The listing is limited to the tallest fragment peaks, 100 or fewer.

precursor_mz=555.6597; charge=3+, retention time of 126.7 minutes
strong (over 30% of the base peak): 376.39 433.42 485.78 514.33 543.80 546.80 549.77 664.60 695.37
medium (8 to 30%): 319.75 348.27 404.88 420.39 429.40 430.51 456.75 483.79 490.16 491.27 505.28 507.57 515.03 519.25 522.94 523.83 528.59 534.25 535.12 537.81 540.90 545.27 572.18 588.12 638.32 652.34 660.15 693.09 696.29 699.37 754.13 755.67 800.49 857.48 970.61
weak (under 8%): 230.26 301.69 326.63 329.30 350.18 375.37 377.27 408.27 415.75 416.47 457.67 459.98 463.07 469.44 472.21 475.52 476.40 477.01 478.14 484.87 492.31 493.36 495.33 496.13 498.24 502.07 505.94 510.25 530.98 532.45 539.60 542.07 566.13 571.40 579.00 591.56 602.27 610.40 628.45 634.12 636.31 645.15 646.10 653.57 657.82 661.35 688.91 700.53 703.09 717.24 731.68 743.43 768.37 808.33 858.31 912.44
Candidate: [+229.1629]-VTVVATGIGM[+15.9949]DK[+229.1629] [almost certain, 99%]
PTMs: a TMT 6/10/11-plex tag on the N-terminus, oxidation on M10 and a TMT 6/10/11-plex tag on K12
Calculated monoisotopic mass: 1663.9584 Da
Matched intensity: 50%
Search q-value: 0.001
Neutral mass: 1663.957 Da
Stretches of unproven order: T2-V4
Ion assignments: 376.39: y1, 491.27: y2, 638.32: y3, 319.75: y3++, 695.37: y4, 348.27: y4++, 404.88: y5++, 433.42: y6++, 483.79: y7++, 519.25: y8++, 329.30: b1, 628.45: b4, 699.37: b5, 800.49: b6, 857.48: b7, 429.40: b7++, 970.61: b8, 485.78: b8++, 514.33: b9++, 588.12: b10++, 610.40: b4-H2O, 420.39: b7-H2O++, 505.28: b9-H2O++, 549.77: parent-H2O+++, 377.27: y1 13C, 492.31: y2 13C, 696.29: y4 13C, 700.53: b5 13C, 858.31: b7 13C

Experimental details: Peptides were produced with trypsin as the protease. Spectra were recorded on Orbitrap Fusion Lumos using CID fragmentation. The fragment scans are low resolution (about ±0.5 m/z).